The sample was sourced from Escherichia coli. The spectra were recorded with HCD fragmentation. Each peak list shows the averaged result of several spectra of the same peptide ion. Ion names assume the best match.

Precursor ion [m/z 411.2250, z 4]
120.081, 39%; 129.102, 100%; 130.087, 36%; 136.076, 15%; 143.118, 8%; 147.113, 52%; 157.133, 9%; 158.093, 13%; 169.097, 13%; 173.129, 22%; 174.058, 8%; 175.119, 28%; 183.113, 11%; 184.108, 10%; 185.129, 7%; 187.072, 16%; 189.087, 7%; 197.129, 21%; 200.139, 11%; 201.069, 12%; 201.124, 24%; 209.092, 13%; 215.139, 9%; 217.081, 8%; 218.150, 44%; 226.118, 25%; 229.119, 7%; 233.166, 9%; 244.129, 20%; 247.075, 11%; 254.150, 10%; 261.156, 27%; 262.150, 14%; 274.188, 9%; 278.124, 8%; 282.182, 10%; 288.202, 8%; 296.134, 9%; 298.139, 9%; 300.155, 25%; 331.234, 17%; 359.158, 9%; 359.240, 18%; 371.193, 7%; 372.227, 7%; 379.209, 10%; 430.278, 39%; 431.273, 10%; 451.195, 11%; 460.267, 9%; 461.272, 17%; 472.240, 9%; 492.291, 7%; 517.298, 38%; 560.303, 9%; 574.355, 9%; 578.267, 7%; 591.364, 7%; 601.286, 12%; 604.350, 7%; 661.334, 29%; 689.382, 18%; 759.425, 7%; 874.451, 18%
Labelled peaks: 129.102 [y_1-H2O], 130.087 [y_1-NH3], 136.076 [immonium Y], 147.113 [y_1], 451.195 [y_4], 460.267 [b_4], 661.334 [y_6]
Suggested sequence: KYPAIISAHPIGSC[Carbamidomethyl]K, 0.75; else DAIVAQLRERLDDK, 0.10; else something unlisted, 0.15